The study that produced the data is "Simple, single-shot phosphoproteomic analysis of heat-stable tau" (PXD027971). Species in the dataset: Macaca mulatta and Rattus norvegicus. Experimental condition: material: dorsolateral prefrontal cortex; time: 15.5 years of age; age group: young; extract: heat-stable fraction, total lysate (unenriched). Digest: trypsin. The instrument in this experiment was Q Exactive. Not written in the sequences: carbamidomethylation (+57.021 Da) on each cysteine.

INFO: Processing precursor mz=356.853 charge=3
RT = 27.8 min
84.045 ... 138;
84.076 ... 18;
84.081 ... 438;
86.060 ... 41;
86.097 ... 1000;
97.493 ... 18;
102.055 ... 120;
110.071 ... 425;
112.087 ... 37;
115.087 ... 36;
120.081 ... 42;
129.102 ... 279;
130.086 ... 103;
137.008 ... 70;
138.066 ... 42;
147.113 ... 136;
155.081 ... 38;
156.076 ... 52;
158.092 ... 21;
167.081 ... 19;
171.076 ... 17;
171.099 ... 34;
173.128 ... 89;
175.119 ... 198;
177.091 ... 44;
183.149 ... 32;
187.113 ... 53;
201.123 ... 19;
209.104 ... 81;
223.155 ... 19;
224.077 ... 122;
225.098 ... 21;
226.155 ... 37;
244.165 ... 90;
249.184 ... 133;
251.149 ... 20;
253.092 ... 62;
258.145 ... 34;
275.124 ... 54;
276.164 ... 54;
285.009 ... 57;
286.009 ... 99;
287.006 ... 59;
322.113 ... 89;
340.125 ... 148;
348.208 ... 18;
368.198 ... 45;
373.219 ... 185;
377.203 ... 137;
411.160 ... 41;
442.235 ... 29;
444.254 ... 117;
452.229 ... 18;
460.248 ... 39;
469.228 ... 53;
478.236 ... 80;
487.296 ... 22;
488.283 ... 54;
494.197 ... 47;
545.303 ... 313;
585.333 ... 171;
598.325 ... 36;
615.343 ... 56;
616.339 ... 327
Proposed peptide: LSDHATAPTR 99%
Modifications: none
Chemical formula: C44H73N15O16
Theoretical neutral mass: 1067.5360 Da
Bond coverage: 9 of 9
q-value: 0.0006
Observed mass: 1067.537 Da
Marked peaks:
| m/z | ion |
|---|---|
| 86.097 | imm(L/I) |
| 110.071 | imm(H) |
| 112.087 | imm(R-NH3) |
| 158.092 | y1-NH3+ |
| 173.128 | a2+ |
| 175.119 | y1+ |
| 187.113 | y3++ |
| 201.123 | b2+ |
| 209.104 | HA internal |
| 225.098 | DH-CO internal |
| 253.092 | DH internal |
| 276.164 | y2+ |
| 322.113 | SDH-H2O internal |
| 340.125 | SDH internal |
| 368.198 | y7-H2O++ |
| 373.219 | y3+ |
| 377.203 | y7++ |
| 411.160 | SDHA internal |
| 444.254 | y4+ |
| 469.228 | y9-H2O++ |
| 478.236 | y9++ |
| 545.303 | y5+ |
| 598.325 | y6-H2O+ |
| 616.339 | y6+ |